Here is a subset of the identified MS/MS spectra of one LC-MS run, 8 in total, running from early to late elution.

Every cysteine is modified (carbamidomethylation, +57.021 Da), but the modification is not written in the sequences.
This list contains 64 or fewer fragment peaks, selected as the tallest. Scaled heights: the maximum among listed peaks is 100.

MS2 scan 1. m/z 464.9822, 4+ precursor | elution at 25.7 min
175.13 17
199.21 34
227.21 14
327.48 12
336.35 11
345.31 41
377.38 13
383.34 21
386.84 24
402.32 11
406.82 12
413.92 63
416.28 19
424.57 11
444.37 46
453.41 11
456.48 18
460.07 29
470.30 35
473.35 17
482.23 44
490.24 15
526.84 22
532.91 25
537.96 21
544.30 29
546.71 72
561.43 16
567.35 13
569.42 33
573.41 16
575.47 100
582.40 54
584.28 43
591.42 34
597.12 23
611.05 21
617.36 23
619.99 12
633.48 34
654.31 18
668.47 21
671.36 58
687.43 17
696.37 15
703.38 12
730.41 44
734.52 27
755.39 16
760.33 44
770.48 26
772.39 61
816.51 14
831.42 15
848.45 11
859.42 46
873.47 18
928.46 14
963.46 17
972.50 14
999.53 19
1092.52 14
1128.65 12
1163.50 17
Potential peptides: {"ILYAMHEAGVTSNSAHR": "99%"}
Monoisotopic mass: 1855.8999 Da; Error: -0.1 ppm; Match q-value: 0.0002
Peak identities:
- y7, 772.39
- y6, 671.36
- y16^3, 582.40
- y5, 584.28
- y4, 470.30
- a2, 199.21
- y12^2, 633.48
- y14^2, 734.52
- y7^2, 386.84
- y3, 383.34
- y10, 999.53
- y6-17, 654.31
- y1, 175.13
- y7-17, 755.39
- y14^3, 490.24
- b2, 227.21
- y9, 928.46
- y5-17, 567.35
- y11, 1128.65
- y6^2, 336.35

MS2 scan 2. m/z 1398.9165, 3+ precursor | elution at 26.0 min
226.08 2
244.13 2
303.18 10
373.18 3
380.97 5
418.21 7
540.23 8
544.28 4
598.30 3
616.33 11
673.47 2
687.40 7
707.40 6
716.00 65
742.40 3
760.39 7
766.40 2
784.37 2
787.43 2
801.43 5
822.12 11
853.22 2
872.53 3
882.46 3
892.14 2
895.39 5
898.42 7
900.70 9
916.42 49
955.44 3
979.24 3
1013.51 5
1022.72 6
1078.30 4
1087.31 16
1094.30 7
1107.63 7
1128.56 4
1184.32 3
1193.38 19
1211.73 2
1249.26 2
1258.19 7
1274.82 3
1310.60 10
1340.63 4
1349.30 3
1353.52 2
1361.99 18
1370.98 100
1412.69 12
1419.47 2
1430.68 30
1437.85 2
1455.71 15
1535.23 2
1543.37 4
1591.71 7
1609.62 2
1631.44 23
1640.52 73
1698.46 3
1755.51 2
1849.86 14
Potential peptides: {"(+42.01)-SNEKDANDPPTEDPEEPDESGVGTPDPTGNGEDARDDGAR": "99%"}
Monoisotopic mass: 4193.7289 Da; Error: -0.3 ppm; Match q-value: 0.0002
Peak identities:
- y27^2, 1370.98
- y32^2, 1640.52
- y14^2, 716.00
- b8, 916.42
- y14, 1430.68
- y32-18^2, 1631.44
- y24^2, 1193.38
- y27-18^2 or y27-17^2, 1361.99
- y22^2, 1087.31
- b13, 1455.71
- y14-18, 1412.69
- y16^2, 822.12
- b5, 616.33
- y3, 303.18
- y18^2, 900.70
- y31^2, 1591.71
- b8-18, 898.42
- y4, 418.21
- b6, 687.40
- y7, 760.39
- y21^2, 1022.72
- y7^2, 380.97
- b9, 1013.51
- b7, 801.43
- b12, 1340.63
- y30^2, 1543.37
- y7-18, 742.40
- b3, 373.18
- y20^2, 979.24
- b5-18, 598.30
- y17^2, 872.53
- b7-17, 784.37
- b2-18, 226.08
- b2, 244.13

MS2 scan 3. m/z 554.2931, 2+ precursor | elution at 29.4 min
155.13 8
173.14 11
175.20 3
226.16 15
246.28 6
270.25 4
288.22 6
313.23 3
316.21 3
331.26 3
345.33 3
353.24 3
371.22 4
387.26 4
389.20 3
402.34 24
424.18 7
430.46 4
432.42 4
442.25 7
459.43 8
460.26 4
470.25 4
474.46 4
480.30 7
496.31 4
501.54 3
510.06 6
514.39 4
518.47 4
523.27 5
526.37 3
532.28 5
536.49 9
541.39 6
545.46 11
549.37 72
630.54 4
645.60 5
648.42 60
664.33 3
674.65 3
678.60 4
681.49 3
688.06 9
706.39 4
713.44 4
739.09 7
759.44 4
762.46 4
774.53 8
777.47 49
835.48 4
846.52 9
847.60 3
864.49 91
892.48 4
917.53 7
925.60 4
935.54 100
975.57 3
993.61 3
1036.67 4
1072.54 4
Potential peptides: {"ATASEVFGVAR": "99%"}
Monoisotopic mass: 1106.5720 Da; Error: -0.3 ppm; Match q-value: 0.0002
Peak identities:
- y9, 935.54
- y8, 864.49
- y5, 549.37
- y6, 648.42
- y7, 777.47
- y4, 402.34
- b3-18, 226.16
- b2, 173.14
- prec-18^2, 545.46
- y8-18, 846.52
- y9-18^2, 459.43
- b2-18, 155.13
- b5-18, 442.25
- y9-18, 917.53
- y2, 246.28
- b6-18, 541.39
- y5-17, 532.28
- y10, 1036.67
- b7, 706.39
- y7-18, 759.44
- b5, 460.26
- b4-18, 313.23
- y8-18 isotope, 847.60
- b4, 331.26
- y3, 345.33
- y1, 175.20

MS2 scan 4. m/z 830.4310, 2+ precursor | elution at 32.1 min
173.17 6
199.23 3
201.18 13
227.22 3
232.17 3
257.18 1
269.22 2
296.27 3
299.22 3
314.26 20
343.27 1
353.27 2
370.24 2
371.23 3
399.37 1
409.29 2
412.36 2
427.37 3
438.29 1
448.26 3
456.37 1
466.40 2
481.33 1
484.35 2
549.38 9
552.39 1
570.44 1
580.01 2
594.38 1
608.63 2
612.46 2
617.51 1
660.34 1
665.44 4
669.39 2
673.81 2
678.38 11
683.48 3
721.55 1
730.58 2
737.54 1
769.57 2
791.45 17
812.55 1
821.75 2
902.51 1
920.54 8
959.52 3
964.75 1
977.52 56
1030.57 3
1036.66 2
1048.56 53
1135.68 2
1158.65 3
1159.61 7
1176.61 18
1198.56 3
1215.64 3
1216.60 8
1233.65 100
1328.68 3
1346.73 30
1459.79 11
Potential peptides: {"SILLGQAGEIETSEGR": "99%"}
Monoisotopic mass: 1658.8475 Da; Error: -0.0 ppm; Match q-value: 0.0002
Peak identities:
- y12, 1233.65
- y9, 977.52
- y10, 1048.56
- y13, 1346.73
- b3, 314.26
- y11, 1176.61
- y7, 791.45
- b2, 201.18
- y6, 678.38
- y14, 1459.79
- y5, 549.38
- y12-17, 1216.60
- y8, 920.54
- y11-17, 1159.61
- a2, 173.17
- b7-18, 665.44
- y13-18, 1328.68
- y12-18, 1215.64
- y4, 448.26
- b4, 427.37
- y2, 232.17
- y9-18, 959.52
- b7, 683.48
- b3-18, 296.27
- y11-18, 1158.65
- y10-18, 1030.57
- y11-18^2, 580.01
- b5-18, 466.40
- b5, 484.35
- b4-18, 409.29
- y13^2, 673.81
- b6, 612.46
- b6-18, 594.38
- y8-18, 902.51

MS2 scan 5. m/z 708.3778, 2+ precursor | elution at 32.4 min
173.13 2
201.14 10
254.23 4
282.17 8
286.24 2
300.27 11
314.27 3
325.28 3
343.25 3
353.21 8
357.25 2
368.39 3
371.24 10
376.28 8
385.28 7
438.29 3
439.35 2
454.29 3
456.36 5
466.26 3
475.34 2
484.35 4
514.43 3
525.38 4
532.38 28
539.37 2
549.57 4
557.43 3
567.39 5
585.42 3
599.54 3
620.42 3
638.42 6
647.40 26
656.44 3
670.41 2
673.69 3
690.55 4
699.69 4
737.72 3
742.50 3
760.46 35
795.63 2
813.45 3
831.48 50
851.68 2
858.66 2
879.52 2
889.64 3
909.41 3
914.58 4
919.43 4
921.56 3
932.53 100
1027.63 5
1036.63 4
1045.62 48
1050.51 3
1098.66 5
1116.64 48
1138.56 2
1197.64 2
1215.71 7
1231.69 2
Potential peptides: {"EAVALTAIDGVGSGR": "99%"}
Monoisotopic mass: 1414.7416 Da; Error: -0.4 ppm; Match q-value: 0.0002
Peak identities:
- y10, 932.53
- y9, 831.48
- y11, 1045.62
- y12, 1116.64
- y8, 760.46
- y6, 532.38
- y7, 647.40
- b3, 300.27
- b4, 371.24
- b2, 201.14
- b3-18, 282.17
- b4-18, 353.21
- y4, 376.28
- y13, 1215.71
- b7-18, 638.42
- b6-18, 567.39
- y12-18, 1098.66
- y11-18, 1027.63
- a5, 456.36
- y10-18, 914.58
- b5, 484.35
- b7, 656.44
- a6, 557.43
- y8-18, 742.50
- b5-18, 466.26
- b6, 585.42
- y9-18, 813.45
- a4, 343.25
- a2, 173.13
- y5, 475.34
- y13-18, 1197.64

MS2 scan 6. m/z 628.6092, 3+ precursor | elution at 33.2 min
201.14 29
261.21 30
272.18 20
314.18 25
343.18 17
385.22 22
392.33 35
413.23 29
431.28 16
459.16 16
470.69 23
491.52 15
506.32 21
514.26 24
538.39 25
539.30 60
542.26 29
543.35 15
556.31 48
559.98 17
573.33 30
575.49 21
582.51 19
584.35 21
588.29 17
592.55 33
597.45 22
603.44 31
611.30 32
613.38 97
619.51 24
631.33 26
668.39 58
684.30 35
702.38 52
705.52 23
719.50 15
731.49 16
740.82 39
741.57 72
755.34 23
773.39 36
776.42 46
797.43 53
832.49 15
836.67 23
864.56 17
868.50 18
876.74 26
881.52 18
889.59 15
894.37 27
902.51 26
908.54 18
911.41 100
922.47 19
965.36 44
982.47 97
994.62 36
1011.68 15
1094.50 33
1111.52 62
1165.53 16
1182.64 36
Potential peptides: {"EAMVEAAAEANEEFMNK": "99%"}
Monoisotopic mass: 1882.8077 Da; Error: -1.0 ppm; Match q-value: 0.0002
Peak identities:
- y7, 911.41
- y8, 982.47
- y9, 1111.52
- y4, 539.30
- y5, 668.39
- y6, 797.43
- b7, 702.38
- y9^2, 556.31
- y10, 1182.64
- b8, 773.39
- y3, 392.33
- b7-18, 684.30
- y2, 261.21
- b4-18, 413.23
- b2, 201.14
- b5-18, 542.26
- y7-17, 894.37
- b9, 902.51
- b6, 631.33
- b3-18, 314.18
- b8-18, 755.34
- y10-17, 1165.53
- b4, 431.28

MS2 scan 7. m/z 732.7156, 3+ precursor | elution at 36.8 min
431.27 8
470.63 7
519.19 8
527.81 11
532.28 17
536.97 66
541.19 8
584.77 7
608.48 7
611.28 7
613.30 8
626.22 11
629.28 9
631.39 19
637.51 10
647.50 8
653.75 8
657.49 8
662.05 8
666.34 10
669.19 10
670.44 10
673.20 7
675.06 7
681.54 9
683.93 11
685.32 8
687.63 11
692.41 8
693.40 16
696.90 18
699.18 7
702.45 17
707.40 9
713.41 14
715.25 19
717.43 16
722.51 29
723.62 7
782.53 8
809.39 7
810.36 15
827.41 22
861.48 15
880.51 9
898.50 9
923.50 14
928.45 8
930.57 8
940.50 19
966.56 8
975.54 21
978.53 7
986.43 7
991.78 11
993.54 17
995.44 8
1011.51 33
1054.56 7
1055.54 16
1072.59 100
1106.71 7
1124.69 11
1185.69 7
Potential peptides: {"GGGPMNEALLALPNETVTGQVK": "90%"}
Monoisotopic mass: 2195.1256 Da; Error: -0.3 ppm; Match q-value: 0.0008
Peak identities:
- y10, 1072.59
- y10^2, 536.97
- b11, 1011.51
- b9, 827.41
- y9, 975.54
- b10, 940.50
- y6, 631.39
- y5, 532.28
- b11-18, 993.54
- y10-17, 1055.54
- b9-17, 810.36
- y8, 861.48
- b10-17, 923.50
- b12, 1124.69
- b7-17, 626.22
- y4, 431.27
- y6-18, 613.30
- y13^2, 685.32
- b9-18, 809.39
- b13^2, 611.28
- y11, 1185.69
- y10-18, 1054.56

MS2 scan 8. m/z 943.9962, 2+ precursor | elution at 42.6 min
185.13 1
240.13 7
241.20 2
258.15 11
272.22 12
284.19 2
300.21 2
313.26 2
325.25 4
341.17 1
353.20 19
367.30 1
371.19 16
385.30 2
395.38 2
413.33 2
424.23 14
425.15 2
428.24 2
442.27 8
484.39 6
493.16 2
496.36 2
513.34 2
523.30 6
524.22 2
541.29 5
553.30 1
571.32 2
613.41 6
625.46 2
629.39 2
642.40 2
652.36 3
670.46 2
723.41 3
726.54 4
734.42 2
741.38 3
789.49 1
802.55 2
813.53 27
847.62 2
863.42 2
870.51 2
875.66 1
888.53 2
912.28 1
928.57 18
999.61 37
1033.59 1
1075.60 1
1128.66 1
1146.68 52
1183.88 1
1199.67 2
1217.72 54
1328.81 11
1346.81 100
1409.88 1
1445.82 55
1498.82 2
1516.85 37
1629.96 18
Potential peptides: {"EQLAVEAFADSLELVPR": "99%"}
Monoisotopic mass: 1885.9785 Da; Error: -0.4 ppm; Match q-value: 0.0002
Peak identities:
- y12, 1346.81
- y13, 1445.82
- y11, 1217.72
- y10, 1146.68
- y14, 1516.85
- y9, 999.61
- y7, 813.53
- b3-18, 353.20
- y15, 1629.96
- y8, 928.57
- b3 or y3, 371.19
- b4-18, 424.23
- y2, 272.22
- b2, 258.15
- y12-18, 1328.81
- b4, 442.27
- b2-18, 240.13
- y5, 613.41
- b5-18, 523.30
- y4, 484.39
- b5, 541.29
- y6, 726.54
- b6-18, 652.36
- b7, 741.38
- b8, 888.53
- a6, 642.40
- y11-18, 1199.67
- b6, 670.46
- a5, 513.34
- b5-18 isotope, 524.22
- b8-18, 870.51
- b4-18 isotope, 425.15

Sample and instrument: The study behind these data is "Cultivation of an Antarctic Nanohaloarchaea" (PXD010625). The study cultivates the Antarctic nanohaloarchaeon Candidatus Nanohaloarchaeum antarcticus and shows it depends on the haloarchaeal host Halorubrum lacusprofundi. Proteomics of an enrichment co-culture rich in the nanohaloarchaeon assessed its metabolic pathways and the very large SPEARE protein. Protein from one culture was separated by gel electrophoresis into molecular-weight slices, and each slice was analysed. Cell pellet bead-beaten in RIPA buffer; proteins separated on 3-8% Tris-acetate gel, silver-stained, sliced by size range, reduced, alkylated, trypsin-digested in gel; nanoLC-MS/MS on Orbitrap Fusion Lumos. Sample details: run type: fraction series; organism: Candidatus Nanohaloarchaeum antarcticus with Halorubrum lacusprofundi (enrichment co-culture); material: cells (whole cell protein extract); extract: SDS-PAGE gel slice, in-gel trypsin digest; fraction: gel slice 95-175 kDa. Digestion: trypsin. The measurements were made on Orbitrap Fusion Lumos. Fragments were measured at unit resolution, so match them within 0.5 m/z.